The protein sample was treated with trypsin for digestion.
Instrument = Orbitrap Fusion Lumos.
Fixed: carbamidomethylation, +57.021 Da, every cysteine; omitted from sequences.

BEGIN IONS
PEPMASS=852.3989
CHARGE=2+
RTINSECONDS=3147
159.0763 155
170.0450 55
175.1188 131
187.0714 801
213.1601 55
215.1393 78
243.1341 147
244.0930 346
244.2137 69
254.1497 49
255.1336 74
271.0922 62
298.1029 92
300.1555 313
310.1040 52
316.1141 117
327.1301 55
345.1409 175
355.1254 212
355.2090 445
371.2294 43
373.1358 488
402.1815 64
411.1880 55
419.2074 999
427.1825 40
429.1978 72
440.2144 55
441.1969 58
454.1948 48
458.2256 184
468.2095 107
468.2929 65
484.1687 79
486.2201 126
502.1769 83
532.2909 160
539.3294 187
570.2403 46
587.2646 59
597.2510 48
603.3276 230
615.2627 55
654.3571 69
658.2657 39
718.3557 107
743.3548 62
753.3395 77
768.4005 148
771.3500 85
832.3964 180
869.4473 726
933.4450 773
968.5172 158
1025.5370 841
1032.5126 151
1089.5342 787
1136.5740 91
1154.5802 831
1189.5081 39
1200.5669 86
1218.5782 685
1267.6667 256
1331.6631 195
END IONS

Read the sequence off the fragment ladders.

The precursor, m/z 852.3989 with charge state 2+, has neutral mass 1702.783 Da.

y ladder as read from the C-terminus, with water plus a proton (19.018) as the base:
y1 175.1188: +156.1010 = R
y3 419.2074: +244.0886 = tentatively D + E, or M(+15.99) + P, order unknown
y4 532.2909: +113.0835 = L/I
y5 603.3276: +71.0367 = A
y6 718.3557: +115.0281 = D
y7 832.3964: +114.0407 = N
y8 933.4450: +101.0486 = T
y9 1032.5126: +99.0676 = V
y10 1089.5342: +57.0216 = G
y11 1218.5782: +129.0440 = E
y12 1331.6631: +113.0849 = L/I
Subtracting the last y ion from MH+: 372.13 = a gap that this step does not resolve

b series, N-terminal residue first, counted from a proton (1.007):
b? 187.0714: +186.0641 = tentatively W, or A + D, or E + G, order unknown
b? 244.0930: +57.0216 = G
b? 373.1358: +129.0428 = E
b? 486.2201: +113.0843 = L/I
b? 615.2627: +129.0426 = E
b? 771.3500: +156.0873 = tentatively R, or G + V, order unknown

Sequence with mass gaps: [gap 186.0641]GELEGVTNDAL[gap 244.0886]R. Leu and Ile weigh the same, so both are written L.

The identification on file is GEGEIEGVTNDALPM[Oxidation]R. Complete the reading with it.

- GE: calculated 186.064, observed 186.0641
- PM[Oxidation]: calculated 244.088, observed 244.0886
Its calculated mass is 1702.783 Da, and the precursor gives 1702.783.

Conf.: confident, 99%
What each peak is: 159.0763 (a2) | 175.1188 (y1) | 187.0714 (b2) | 215.1393 (int. EI-28) | 243.1341 (int. EI) | 244.0930 (b3) | 298.1029 (int. EGE-18) | 300.1555 (int. GEI) | 316.1141 (int. EGE) | 345.1409 (a4) | 355.1254 (b4-18) | 355.2090 (y3-64) | 373.1358 (b4) | 402.1815 (y3-17) | 419.2074 (y3) | 429.1978 (int. EGEI) | 458.2256 (y8-18^2) | 468.2095 (b5-18) | 468.2929 (y4-64) | 486.2201 (b5) | 532.2909 (y4) | 539.3294 (y5-64) | 587.2646 (a6) | 597.2510 (b6-18) | 603.3276 (y5) | 615.2627 (b6) | 654.3571 (y6-64) | 718.3557 (y6) | 743.3548 (a8) | 753.3395 (b8-18) | 768.4005 (y7-64) | 771.3500 (b8) | 832.3964 (y7) | 869.4473 (y8-64) | 933.4450 (y8) | 968.5172 (y9-64) | 1025.5370 (y10-64) | 1032.5126 (y9) | 1089.5342 (y10) | 1154.5802 (y11-64) | 1200.5669 (y11-18) | 1218.5782 (y11) | 1267.6667 (y12-64) | 1331.6631 (y12)